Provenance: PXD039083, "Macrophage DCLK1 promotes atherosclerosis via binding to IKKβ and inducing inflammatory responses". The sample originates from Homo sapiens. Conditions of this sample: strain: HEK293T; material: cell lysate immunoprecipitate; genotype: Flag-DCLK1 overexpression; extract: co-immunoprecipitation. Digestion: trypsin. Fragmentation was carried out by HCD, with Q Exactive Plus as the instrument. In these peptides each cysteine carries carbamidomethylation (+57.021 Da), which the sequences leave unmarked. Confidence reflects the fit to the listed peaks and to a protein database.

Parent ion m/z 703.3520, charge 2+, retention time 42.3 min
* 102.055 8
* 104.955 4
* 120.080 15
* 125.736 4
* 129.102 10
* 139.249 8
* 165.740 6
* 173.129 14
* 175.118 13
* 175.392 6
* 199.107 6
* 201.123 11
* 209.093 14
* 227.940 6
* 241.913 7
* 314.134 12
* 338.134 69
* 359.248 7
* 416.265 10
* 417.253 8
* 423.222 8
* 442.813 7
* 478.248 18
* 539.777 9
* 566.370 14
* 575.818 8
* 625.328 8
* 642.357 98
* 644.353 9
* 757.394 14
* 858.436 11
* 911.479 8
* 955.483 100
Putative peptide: [Gln->pyro-Glu]-QPELPTDPEGALR
Conf.: near certain, 99%
Modifications: cyclisation to pyroglutamate on the N-terminus | Theoretical neutral mass: 1404.6885 Da | Mass error: +0.7 ppm | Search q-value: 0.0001 | Observed mass: 1404.689 Da | Order taken from the database: Q1-P2, P8-E9, G10-L12
Explained peaks: 102.055: immonium E, 175.118: y1, 199.107: internal-PT, 209.093: b2, 314.134: internal-PTD, 338.134: b3, 416.265: y4, 478.248: y9^2+, 625.328: y6-NH3, 642.357: y6, 757.394: y7, 858.436: y8, 955.483: y9